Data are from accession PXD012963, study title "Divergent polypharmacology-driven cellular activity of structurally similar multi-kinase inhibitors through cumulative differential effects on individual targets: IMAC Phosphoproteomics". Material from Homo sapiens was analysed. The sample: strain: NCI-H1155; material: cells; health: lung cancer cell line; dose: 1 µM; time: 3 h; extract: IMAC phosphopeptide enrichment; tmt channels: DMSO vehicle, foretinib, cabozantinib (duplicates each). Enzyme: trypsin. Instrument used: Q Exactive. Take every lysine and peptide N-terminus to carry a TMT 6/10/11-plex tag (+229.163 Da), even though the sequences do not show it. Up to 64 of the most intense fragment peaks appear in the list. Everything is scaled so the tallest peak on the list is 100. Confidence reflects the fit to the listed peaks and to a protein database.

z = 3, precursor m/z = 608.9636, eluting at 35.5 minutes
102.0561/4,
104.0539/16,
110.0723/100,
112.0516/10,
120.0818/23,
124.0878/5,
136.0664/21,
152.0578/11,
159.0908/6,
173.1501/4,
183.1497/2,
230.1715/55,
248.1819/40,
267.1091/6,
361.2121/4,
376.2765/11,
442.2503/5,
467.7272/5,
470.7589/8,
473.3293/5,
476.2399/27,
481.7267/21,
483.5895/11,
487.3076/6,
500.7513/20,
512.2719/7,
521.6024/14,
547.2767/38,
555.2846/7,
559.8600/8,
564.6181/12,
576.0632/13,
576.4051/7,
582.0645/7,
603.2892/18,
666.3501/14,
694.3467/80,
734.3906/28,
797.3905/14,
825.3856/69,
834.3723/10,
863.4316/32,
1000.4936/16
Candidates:
1. MDAFMHEKNED (confidence 0.99)
Modifications: only the fixed ones
Chemical formula: C72[13C]8H123N17[15N]2O25S2
Share of listed intensity explained: 72%
Measured neutral mass: 1823.869 Da
Residues whose order the peaks leave open: K8-D11
Ion assignments:
imm(E) 102.0561
imm(M) 104.0539
imm(H) 110.0723
imm(F) 120.0818
cleaved tag 230.1715
internal HE 267.1091
b1 361.2121
b2 476.2399
b6²⁺ 481.7267
internal EK 487.3076
y6²⁺ 500.7513
b3 547.2767
prec-NH3³⁺ 603.2892
a4 666.3501
b4 694.3467
y4 734.3906
a5 797.3905
b5 825.3856
y5 863.4316
y6 1000.4936